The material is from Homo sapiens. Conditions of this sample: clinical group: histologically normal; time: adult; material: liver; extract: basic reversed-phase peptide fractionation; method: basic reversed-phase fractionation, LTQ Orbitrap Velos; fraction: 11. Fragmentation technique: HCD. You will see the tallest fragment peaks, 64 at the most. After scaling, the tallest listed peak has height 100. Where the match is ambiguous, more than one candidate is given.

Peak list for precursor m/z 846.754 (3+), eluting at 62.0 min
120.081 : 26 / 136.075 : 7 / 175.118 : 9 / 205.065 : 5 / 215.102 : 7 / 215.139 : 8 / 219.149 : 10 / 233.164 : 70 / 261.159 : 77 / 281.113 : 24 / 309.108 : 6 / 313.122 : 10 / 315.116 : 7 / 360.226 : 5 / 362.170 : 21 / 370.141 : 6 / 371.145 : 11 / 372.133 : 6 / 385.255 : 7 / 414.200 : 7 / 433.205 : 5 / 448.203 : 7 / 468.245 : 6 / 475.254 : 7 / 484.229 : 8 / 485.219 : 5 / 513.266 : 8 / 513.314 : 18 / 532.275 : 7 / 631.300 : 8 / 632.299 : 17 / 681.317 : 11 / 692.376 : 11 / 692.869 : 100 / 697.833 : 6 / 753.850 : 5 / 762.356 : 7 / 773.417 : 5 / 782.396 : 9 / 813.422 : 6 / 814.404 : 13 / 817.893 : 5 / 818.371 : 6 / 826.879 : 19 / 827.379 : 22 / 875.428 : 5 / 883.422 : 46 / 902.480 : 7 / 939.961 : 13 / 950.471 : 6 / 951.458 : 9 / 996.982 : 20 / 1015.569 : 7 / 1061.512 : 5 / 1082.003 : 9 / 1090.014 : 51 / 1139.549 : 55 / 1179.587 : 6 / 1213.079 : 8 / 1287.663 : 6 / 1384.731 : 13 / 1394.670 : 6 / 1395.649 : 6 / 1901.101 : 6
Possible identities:
  IFVGENILEESENLHN[Deamidated]ADQPLR: likely
  IFVGENILEESEN[Deamidated]LHNADQPLR: unlikely
The doubt is over which residue is modified.
Observed mass: 2537.240 Da
Fragment ions for the leading candidate:
imm F	120.081
y1	175.118
a2	233.164
b2	261.159
b3	360.226
y3	385.255
int. GENI	414.200
int. FVGE	433.205
y4	513.314
y12(2+)	697.833
y13-17(2+)	753.850
y13(2+)	762.356
b7	773.417
y7	814.404
y14-17(2+)	818.371
y14(2+)	826.879
y14(2+)+i	827.379
y15(2+)	883.422
y16(2+)	939.961
y8	951.458
y17(2+)	996.982
y18(2+)	1061.512
y19(2+)	1090.014
y20(2+)	1139.549
y21(2+)	1213.079
y12	1394.670